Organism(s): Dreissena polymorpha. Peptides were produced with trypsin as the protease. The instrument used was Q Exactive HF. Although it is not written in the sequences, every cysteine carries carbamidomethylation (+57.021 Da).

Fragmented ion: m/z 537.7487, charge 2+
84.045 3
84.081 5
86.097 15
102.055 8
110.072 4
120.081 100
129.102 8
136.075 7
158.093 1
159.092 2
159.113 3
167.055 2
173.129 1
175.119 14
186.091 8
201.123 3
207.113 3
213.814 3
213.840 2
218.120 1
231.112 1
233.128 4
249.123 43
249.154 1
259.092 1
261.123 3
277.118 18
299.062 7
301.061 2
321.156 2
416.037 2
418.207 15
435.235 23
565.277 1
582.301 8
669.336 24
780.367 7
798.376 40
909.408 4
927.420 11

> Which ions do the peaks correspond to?
- 84.045: imm. E-H2O
- 102.055: imm. E
- 120.081: imm. F
- 136.075: imm. Y
- 158.093: y1-NH3
- 175.119: y1
- 233.128: PY-CO internal
- 249.123: a2
- 259.092: EE internal
- 261.123: PY internal
- 277.118: b2
- 321.156: y2-NH3
- 418.207: y3-NH3
- 435.235: y3
- 565.277: y4-NH3
- 582.301: y4
- 669.336: y5
- 780.367: y6-H2O
- 798.376: y6
- 909.408: y7-H2O
- 927.420: y7

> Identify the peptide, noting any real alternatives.
FEESFPYR
Estimated confidence: 99%
Also possible: -

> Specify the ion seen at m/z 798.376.
m/z: 798.376 | Ion: y6 | Description: the last 6 residues (ESFPYR), charge 1+

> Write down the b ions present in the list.
b2.